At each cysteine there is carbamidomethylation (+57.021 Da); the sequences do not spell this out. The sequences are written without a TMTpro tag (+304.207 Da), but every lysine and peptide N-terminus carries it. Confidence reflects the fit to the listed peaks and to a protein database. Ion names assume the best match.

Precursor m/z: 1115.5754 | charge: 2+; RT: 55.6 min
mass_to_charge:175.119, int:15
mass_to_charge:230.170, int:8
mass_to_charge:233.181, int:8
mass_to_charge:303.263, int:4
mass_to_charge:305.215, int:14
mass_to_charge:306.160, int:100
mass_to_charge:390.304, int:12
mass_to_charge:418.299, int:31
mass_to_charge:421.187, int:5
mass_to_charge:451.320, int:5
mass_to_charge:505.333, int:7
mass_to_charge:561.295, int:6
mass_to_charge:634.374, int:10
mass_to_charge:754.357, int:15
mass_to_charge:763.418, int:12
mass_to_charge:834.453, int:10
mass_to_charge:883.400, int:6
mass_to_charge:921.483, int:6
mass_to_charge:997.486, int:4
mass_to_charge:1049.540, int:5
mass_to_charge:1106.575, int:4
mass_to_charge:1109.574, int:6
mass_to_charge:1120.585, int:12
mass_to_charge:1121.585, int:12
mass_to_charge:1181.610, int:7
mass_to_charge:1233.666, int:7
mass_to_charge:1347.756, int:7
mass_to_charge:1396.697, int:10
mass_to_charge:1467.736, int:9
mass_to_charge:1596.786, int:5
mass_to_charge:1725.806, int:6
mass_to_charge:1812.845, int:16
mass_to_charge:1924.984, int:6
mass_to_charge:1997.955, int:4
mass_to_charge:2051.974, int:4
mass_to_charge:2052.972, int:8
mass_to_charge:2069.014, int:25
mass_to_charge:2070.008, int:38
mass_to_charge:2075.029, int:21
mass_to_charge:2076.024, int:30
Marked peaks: -
Proposed sequence: no peptide assigned
Neutral mass: 2229.136 Da

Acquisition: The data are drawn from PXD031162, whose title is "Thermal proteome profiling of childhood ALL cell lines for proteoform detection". Sample: Homo sapiens. Sample conditions: material: cells; health: childhood B cell precursor acute lymphoblastic leukemia; extract: soluble protein after heat treatment; fraction: 57. Digestion: trypsin. Instrument and fragmentation method: Q Exactive HF, HCD.